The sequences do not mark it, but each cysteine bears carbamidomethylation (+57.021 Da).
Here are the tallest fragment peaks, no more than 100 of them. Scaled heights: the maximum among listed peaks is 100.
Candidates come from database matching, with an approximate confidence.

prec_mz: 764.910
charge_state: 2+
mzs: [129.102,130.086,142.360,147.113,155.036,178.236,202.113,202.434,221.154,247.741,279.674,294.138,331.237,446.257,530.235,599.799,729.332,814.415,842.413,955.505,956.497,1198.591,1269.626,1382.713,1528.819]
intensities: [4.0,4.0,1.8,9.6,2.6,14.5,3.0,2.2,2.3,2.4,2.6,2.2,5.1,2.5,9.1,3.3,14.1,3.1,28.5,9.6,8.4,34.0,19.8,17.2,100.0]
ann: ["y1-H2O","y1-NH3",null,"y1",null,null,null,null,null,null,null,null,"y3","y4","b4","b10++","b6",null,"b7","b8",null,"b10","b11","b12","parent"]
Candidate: [Gln->pyro-Glu]-QRFDAQLLQDALK [about even, 50%]; or [Gln->pyro-Glu]-QRFDAQILQDALK [about even, 50%]
Precursor neutral mass: 1527.805 Da

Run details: Organisms in this study: Spodoptera frugiperda and Trichoplusia ni. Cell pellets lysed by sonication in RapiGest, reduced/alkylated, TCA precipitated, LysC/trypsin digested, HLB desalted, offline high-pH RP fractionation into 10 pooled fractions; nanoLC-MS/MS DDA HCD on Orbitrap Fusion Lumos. Sample details: strain: High Five; material: cells; extract: tryptic peptides, high pH reversed-phase prefractionated; method: MaxQuant Andromeda peak list, HCD FTMS. The digest was prepared with trypsin. Where isotope peaks gave a fragment's charge, it was converted to its singly charged m/z.